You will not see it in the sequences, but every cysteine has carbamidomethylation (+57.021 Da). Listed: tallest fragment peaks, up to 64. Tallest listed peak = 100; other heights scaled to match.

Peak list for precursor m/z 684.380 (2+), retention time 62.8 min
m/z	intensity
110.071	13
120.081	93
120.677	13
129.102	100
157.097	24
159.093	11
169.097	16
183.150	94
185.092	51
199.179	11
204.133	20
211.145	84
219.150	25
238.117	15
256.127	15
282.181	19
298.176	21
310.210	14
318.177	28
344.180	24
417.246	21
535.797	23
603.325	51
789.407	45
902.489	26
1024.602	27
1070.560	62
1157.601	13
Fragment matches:
204.13	y2
318.18	y3
417.25	y4
603.33	y5
789.41	y6
902.49	y7
535.80	y9^2+
1157.60	y10
211.15	b2
298.18	b3
129.10	y1-18
183.15	a2
157.10	internal PS-28
169.10	internal PA
185.09	internal PS
238.12	internal SPA-18
256.13	internal SPA
282.18	internal PAL
159.09	W immonium
Candidate peptides:
- LPSPALWWVNGK, probability 99%
Formula: C67H98N16O15; Theoretical neutral mass: 1366.7398 Da; Intensity explained: 71%; Cleavages seen: 8 of 11; Observed mass: 1366.745 Da; Order not fixed by the main ion series: L1-P2, P4-A5, G11-K12

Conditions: Sample: Homo sapiens. Recorded for this sample: run type: fraction series; material: kidney cortex biopsy, pooled; fraction: gel slice 11. For digestion, trypsin was used. Note that the instrument was Q Exactive HF.